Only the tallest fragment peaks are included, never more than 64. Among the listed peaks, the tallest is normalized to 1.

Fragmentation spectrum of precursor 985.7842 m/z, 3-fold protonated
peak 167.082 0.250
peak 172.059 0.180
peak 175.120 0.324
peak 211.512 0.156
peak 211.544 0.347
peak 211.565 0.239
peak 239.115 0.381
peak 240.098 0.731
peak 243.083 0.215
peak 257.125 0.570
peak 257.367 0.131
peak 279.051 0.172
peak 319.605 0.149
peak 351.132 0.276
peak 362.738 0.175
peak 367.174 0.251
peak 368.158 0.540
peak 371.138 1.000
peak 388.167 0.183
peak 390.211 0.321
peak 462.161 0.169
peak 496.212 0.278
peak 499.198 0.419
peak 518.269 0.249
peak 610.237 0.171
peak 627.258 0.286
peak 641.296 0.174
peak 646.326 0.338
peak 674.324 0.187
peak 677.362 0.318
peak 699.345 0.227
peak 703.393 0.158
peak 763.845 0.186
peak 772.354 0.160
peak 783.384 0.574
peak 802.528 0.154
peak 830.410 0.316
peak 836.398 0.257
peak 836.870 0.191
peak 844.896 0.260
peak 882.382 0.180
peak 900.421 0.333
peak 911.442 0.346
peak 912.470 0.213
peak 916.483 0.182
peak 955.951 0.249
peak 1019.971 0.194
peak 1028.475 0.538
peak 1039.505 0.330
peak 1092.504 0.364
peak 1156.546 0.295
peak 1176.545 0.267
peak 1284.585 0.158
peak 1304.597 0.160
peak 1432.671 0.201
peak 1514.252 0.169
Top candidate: (-17.03)-QMQQQQQQQQQQQQHQQHQQTNR
Chance of being right: 99%
PTMs: cyclisation to pyroglutamate on the N-terminus
Mass error: +0.3 ppm
Matched intensity: 52%
Bond coverage: 14 of 22
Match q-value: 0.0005
Precursor neutral mass: 2954.331 Da
Peak assignments: y1+ 175.120, b2+ 243.083, internal-QQ 257.125, b3+ 371.138, internal-MQQ 388.167, y3+ 390.211, b4+ 499.198, y4+ 518.269, b5-NH3+ 610.237, b5+ 627.258, y5+ 646.326, y12-NH3++ 772.354, y6+ 783.384, y13-NH3++ 836.398, y13++ 844.896, y14-NH3++ 900.421, y7+ 911.442, y16-NH3++ 1028.475, y8+ 1039.505, y17-NH3++ 1092.504, y18-NH3++ 1156.546, y9+ 1176.545, y20-NH3++ 1284.585, y11+ 1432.671

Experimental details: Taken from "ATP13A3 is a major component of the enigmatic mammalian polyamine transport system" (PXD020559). The sample was taken from Cricetulus griseus. Experimental condition: strain: CHO cells; material: cells; extract: membrane fraction. Proteolytic enzyme: trypsin. MS instrument: Q Exactive HF. The software merged each recognised isotope cluster into one peak at charge 1.